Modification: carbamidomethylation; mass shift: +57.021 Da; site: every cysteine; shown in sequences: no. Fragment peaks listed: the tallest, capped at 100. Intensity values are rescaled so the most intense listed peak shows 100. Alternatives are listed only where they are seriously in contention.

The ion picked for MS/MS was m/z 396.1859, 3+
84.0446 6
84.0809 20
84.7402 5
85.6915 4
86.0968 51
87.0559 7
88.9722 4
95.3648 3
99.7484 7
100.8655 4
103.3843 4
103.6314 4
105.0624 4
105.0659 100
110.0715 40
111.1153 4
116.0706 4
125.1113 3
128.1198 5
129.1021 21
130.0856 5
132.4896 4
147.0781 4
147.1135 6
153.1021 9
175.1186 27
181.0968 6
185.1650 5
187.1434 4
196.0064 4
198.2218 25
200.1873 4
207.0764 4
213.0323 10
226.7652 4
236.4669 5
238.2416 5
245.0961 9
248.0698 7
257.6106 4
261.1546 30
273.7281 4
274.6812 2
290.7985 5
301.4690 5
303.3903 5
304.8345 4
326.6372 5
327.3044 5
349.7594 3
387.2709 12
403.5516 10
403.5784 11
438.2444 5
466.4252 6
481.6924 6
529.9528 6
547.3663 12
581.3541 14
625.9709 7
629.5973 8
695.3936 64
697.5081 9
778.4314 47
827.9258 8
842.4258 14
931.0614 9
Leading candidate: SCPM[Oxidation]NGHIVR (99%)
Molecular formula: C47H79N17O15S2
Theoretical neutral mass: 1185.5383 Da
Error: -2.0 ppm
Order not shown by the fragments: S1-C2, G6-H7, I8-V9
Explained peaks: 175.1186 y(1), 387.2709 y(3), 581.3541 y(5), 695.3936 y(6), 842.4258 y(7), 248.0698 b(2), 778.4314 y(7)-CH4SO, 86.0968 imm L/I, 87.0559 imm N, 110.0715 imm H

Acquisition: The sample originates from Schistosoma mansoni. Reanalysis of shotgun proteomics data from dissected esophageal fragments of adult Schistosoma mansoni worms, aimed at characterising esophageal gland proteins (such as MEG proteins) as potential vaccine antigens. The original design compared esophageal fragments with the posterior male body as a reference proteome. For digestion, trypsin was used. The experiment used Q Exactive HF as its mass spectrometer.